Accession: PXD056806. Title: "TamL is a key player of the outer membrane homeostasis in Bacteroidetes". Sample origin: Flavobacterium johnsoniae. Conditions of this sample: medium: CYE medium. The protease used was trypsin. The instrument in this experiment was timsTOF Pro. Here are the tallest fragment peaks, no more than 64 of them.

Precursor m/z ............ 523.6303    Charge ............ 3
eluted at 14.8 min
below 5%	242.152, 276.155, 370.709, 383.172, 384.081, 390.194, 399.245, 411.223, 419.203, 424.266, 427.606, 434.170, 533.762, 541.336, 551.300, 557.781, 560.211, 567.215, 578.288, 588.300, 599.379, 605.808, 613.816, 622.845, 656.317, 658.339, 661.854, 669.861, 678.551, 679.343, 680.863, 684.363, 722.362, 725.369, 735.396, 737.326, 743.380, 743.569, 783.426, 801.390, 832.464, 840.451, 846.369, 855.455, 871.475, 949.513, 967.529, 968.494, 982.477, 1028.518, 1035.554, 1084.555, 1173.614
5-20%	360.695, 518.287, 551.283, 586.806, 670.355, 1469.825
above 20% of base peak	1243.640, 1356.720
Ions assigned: [(276.155, "y2"), (390.194, "y3"), (518.287, "y4"), (551.283, "y10 2+"), (586.806, "y11 2+"), (1243.640, "y12"), (1356.720, "y13"), (1469.825, "y14"), (735.396, "y14 2+"), (1084.555, "y10-NH3"), (578.288, "y11-NH3 2+"), (613.816, "y12-NH3 2+"), (669.861, "y13-H2O 2+"), (670.355, "y13-NH3 2+")]
Sequences that fit: {"VLLAAGARPSDKNEK": "99%"}
PTMs: none | Chemical formula: C67H117N21O22 | Cleavages seen: 8 of 14 | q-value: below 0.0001 | Species: Flavobacterium johnsoniae | Neutral mass: 1567.869 Da | Order taken from the database: G6-D11, E14-K15